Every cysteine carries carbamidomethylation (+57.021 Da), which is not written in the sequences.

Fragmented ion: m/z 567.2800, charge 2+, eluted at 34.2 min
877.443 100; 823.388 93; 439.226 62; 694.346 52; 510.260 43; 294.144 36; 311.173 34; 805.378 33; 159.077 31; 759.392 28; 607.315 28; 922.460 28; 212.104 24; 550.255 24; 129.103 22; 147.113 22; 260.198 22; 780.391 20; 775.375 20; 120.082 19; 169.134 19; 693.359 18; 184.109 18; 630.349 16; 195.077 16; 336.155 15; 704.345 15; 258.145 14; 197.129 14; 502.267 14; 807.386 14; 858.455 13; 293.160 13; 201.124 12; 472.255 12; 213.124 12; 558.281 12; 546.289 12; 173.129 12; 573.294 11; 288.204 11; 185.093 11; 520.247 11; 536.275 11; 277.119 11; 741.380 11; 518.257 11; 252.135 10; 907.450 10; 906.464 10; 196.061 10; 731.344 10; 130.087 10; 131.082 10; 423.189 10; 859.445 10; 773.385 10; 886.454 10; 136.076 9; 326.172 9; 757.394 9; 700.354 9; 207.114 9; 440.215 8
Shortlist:
- NPVESAM[Oxidation]ELK 99%
Modified residues: oxidation on M7; Chemical formula: C47H80N12O18S; Monoisotopic mass: 1132.5434 Da; Error: +1.8 ppm; Backbone bonds with an ion: 8 of 9; Protein match: Cysteine-rich protein 2-binding protein (KAT14, Q9H8E8); Location: 250-259; Measured neutral mass: 1132.545 Da; Order not shown by the fragments: M7-E8
What each peak is: 129.103 = y1-H2O, 130.087 = y1-NH3, 131.082 = internal SA-CO, 147.113 = y1, 159.077 = internal SA, 169.134 = internal PV-CO, 184.109 = a2, 195.077 = b2-NH3, 197.129 = internal PV, 212.104 = b2, 260.198 = y2, 293.160 = b3-H2O, 294.144 = b3-NH3, 311.173 = b3, 326.172 = internal PVE, 423.189 = b4-NH3, 440.215 = b4, 510.260 = y9²⁺, 536.275 = y4, 558.281 = precursor-H2O²⁺, 607.315 = y5, 630.349 = y6-CH4SO, 694.346 = y6, 759.392 = y7-CH4SO, 805.378 = y7-H2O, 823.388 = y7, 858.455 = y8-CH4SO, 922.460 = y8

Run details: The sample comes from Homo sapiens. Peptides were produced with trypsin as the protease. Fragmentation: HCD.